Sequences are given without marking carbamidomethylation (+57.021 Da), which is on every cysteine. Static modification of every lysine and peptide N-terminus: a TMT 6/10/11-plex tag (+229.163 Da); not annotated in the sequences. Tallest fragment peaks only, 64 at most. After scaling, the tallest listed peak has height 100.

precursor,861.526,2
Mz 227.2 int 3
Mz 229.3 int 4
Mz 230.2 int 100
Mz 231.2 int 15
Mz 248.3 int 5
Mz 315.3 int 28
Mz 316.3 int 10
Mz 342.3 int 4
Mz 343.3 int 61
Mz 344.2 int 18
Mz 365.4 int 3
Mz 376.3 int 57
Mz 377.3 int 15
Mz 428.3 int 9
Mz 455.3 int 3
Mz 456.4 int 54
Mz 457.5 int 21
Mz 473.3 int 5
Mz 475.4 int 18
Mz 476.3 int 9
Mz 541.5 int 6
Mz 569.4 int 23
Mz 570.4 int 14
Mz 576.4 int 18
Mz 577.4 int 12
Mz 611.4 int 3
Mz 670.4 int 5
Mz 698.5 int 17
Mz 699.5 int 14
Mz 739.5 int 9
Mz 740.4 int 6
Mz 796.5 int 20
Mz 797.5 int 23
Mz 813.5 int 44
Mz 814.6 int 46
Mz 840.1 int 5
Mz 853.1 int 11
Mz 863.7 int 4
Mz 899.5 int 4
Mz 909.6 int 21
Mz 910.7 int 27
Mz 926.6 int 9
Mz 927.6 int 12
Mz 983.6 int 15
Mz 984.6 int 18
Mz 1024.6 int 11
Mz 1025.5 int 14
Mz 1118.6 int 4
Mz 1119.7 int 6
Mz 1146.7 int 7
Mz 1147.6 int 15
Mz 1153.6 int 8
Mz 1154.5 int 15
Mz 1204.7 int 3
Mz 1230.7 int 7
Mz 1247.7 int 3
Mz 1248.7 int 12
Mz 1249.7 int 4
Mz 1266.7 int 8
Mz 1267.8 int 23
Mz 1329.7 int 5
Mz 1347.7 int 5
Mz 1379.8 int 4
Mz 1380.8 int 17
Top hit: LLLEDLGYTVK
Est. probability: 99%
Other contenders: none
Monoisotopic mass: 1721.0381 Da
Intensity explained: 52%
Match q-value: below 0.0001
Organism: Mus musculus
Measured neutral mass: 1721.037 Da
Annotation: 315.3 = a1, 343.3 = b1, 376.3 = y1, 377.3 = y1+i, 428.3 = a2, 455.3 = y6(2+), 456.4 = b2, 457.5 = b2+i, 475.4 = y2, 541.5 = a3, 569.4 = b3, 576.4 = y3, 670.4 = a4, 698.5 = b4, 739.5 = y4, 796.5 = y5, 813.5 = b5, 909.6 = y6, 926.6 = b6, 983.6 = b7, 1024.6 = y7, 1118.6 = a8, 1146.7 = b8, 1153.6 = y8, 1230.7 = b9-NH3, 1247.7 = b9, 1248.7 = y9-H2O, 1266.7 = y9, 1329.7 = b10-NH3, 1379.8 = y10

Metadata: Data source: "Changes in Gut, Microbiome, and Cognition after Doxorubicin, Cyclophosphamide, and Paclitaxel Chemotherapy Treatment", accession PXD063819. Origin (species): Mus musculus. Protease for the digest: trypsin. MS/MS acquired on Orbitrap Eclipse. Low-resolution MS/MS; allow 0.5 m/z on fragment masses.